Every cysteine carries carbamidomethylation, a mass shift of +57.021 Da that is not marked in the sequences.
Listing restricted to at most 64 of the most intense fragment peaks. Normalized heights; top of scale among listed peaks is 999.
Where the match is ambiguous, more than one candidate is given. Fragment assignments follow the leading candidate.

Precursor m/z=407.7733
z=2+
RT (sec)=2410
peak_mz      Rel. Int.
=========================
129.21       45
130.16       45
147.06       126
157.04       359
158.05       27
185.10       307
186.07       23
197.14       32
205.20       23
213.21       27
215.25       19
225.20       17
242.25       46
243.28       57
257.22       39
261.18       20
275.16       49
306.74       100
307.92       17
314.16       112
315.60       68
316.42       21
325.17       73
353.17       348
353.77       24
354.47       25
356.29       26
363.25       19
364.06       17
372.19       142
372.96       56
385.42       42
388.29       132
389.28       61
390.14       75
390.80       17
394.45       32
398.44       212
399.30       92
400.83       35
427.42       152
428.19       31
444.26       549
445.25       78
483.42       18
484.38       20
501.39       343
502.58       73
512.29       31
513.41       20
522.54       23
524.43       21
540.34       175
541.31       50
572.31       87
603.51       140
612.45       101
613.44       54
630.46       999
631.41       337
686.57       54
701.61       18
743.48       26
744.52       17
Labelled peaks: 147.06 [y1] | 275.16 [y2] | 388.29 [y3] | 501.39 [y4] | 630.46 [y5] | 743.48 [y6] | 372.19 [y6^2] | 185.10 [b2] | 314.16 [b3] | 427.42 [b4] | 540.34 [b5] | 130.16 [y1-17] | 257.22 [y2-18] | 612.45 [y5-18] | 306.74 [y5-18^2] | 157.04 [a2] | 502.58 [y4 isotope] | 541.31 [b5 isotope] | 631.41 [y5 isotope]
Rank 1: ALELIKK
Chance of being right: 99%
PTMs: none
Molecular formula: C38H71N9O10
Calculated mass: 813.5324 Da
Precursor mass error: -0.4 ppm
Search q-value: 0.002
From protein: Uncharacterized protein (HNR31_000667, A0A7V9Z4S7)
Protein's organism: Thermaerobacillus caldiproteolyticus

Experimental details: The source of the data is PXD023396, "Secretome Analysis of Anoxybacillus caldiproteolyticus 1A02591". Sampled organism(s): Thermaerobacillus caldiproteolyticus. Sample details: strain: 1A02591; material: culture supernatant (secretome); medium: casein medium (0.3% casein, 0.2% yeast extract, artificial seawater, pH 7.5); time: 12 h growth at 55°C; extract: TCA/acetone precipitated proteins, trypsin digest; genome: JAEILW000000000. Digestion was done with trypsin. Precursors were fragmented using CID; instrument: LTQ Orbitrap Elite. The fragment scans are low resolution (about ±0.5 m/z).